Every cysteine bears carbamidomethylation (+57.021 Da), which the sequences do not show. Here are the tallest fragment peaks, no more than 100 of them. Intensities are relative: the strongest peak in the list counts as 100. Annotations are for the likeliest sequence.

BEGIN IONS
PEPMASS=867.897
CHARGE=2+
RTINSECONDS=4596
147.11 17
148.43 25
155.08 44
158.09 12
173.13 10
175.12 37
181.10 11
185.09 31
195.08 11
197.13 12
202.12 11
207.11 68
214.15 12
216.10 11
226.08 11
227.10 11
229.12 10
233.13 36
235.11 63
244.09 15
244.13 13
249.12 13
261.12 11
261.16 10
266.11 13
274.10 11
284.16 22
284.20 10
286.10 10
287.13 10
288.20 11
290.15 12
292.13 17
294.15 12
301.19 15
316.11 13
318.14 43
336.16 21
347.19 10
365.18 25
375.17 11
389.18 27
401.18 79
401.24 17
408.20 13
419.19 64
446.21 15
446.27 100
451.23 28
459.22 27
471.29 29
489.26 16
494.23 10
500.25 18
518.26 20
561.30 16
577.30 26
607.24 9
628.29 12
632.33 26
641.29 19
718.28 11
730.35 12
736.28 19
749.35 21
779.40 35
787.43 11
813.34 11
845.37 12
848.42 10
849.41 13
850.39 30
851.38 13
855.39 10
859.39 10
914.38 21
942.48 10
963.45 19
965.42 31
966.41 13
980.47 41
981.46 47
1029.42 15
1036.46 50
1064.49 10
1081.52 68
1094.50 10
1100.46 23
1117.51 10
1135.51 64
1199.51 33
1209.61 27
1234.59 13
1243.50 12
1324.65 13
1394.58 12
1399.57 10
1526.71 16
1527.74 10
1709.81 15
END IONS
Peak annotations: 147.11 [y1]; 207.11 [a2]; 235.11 [b2]; 274.10 [int DTG]; 294.15 [y2]; 301.19 [y3-CH4SO]; 318.14 [b3-H2O]; 336.16 [b3]; 365.18 [y3]; 401.24 [int TTVV]; 419.19 [b4-H2O]; 494.23 [y4]; 518.26 [b5-H2O]; 577.30 [y5-CH4SO]; 641.29 [y5]; 749.35 [y7-CH4SO]; 813.34 [y7]; 850.39 [y8-CH4SO]; 859.39 [prec-NH3++]; 914.38 [y8]; 965.42 [y9-CH4SO]; 1029.42 [y9]; 1036.46 [y10-CH4SO]; 1094.50 [b11]; 1100.46 [y10]; 1199.51 [y11]; 1234.59 [y12-CH4SO]
First choice: SFTTVVADTGDFEAM[Oxidation]K, probability 0.99
Mods: oxidation on M15; Calculated mass: 1733.7818 Da; Intensity explained: 33%; Bond coverage: 12 of 15; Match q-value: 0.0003; Stretches of unproven order: S1-F2, T4-V5, G10-D11

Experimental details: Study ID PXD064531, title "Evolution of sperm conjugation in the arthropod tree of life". Sample details: organism: Cuerna striata; material: spermatostyles (pooled from several males); extract: SDS-PAGE gel slice, in-gel tryptic digest; fraction: gel slice 4. The protein sample was treated with trypsin for digestion. Which instrument? Orbitrap Fusion Lumos.